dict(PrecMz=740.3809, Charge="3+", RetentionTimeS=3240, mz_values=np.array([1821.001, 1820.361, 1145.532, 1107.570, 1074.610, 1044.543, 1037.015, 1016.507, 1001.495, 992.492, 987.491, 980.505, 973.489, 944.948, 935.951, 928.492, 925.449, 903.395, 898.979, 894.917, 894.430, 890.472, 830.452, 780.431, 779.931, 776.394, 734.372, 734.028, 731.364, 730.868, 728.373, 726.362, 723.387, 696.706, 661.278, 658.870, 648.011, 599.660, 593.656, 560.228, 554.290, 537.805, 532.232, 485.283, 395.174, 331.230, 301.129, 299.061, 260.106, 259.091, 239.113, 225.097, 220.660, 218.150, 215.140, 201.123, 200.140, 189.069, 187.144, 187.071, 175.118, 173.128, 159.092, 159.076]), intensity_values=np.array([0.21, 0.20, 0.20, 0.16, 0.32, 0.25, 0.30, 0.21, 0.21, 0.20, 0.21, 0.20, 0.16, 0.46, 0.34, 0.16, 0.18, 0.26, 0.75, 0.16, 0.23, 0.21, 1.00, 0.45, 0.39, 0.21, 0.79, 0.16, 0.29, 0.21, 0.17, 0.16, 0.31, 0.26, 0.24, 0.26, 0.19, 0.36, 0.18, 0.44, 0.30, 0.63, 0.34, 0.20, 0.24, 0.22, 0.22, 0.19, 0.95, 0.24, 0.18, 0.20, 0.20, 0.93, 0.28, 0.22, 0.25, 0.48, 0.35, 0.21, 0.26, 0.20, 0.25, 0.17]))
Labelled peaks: {"187.144": "int TI-CO", "189.069": "b2", "200.140": "y2-H2O", "201.123": "y2-NH3", "215.140": "int TI", "218.150": "y2", "239.113": "int HT", "260.106": "b3", "301.129": "int YH", "331.230": "y3", "532.232": "a5", "537.805": "y9++", "560.228": "b5", "658.870": "y11++", "661.278": "b6", "723.387": "y12++", "734.372": "prec-H2O+++", "779.931": "y13++", "780.431": "y13++ isotope", "830.452": "y14++", "890.472": "y15-NH3++", "894.430": "b15++", "898.979": "y15++", "903.395": "b8", "935.951": "b16-H2O++", "944.948": "b16++", "980.505": "y16++", "992.492": "b17-H2O++", "1001.495": "b17++", "1037.015": "b18++", "1044.543": "y18++", "1074.610": "y9", "1145.532": "b10"}
Ranking: {"MGAYHTIELEPNRQFTLAK": "confident"}
PTMs: none | Molecular formula: C99H155N27O29S | Mass error: +0.2 ppm | Bond coverage: 13 of 18 | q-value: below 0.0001 | Species: Homo sapiens

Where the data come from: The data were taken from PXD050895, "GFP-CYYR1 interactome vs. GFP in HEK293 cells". Species of origin: Homo sapiens. The sample: strain: HEK293; material: cell lysate; extract: GFP-Trap affinity pull-down. Enzyme: trypsin. Instrument and fragmentation method: Q Exactive HF-X, HCD.